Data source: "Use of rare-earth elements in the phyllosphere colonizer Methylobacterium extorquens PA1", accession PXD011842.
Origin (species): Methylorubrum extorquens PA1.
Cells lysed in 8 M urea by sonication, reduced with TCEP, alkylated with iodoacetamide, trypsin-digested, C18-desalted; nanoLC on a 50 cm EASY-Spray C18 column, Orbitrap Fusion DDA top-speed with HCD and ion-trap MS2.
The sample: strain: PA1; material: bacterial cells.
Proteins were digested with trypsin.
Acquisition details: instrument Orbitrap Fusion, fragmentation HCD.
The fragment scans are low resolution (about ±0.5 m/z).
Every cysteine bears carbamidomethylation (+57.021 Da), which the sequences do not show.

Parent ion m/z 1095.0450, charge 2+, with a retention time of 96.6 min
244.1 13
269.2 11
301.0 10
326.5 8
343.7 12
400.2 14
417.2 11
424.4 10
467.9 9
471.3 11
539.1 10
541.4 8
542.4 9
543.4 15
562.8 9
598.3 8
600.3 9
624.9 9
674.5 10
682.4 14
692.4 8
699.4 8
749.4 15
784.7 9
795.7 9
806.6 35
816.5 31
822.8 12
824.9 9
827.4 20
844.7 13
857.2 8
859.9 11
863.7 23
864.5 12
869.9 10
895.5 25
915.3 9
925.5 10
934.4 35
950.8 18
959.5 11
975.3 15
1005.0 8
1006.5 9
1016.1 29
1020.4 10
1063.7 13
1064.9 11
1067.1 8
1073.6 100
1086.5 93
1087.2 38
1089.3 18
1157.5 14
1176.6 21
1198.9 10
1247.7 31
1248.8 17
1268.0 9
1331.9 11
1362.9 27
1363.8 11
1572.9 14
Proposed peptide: [+43.0058]-DLQAENLDALEKGFANLER
Assignment confidence: likely
Explained peaks:
ion	m/z
a2	244.1
b3	400.2
y3	417.2
b4	471.3
b5	600.3
b12(2+)	692.4
y6	749.4
y14(2+)	795.7
y7	806.6
b7	827.4
y15(2+)	859.9
y16(2+)	895.5
b8-17	925.5
y8	934.4
y17(2+)	959.5
y18(2+)	1016.1
y9	1063.7
y9+i	1064.9
y10	1176.6
y11	1247.7
y11+i	1248.8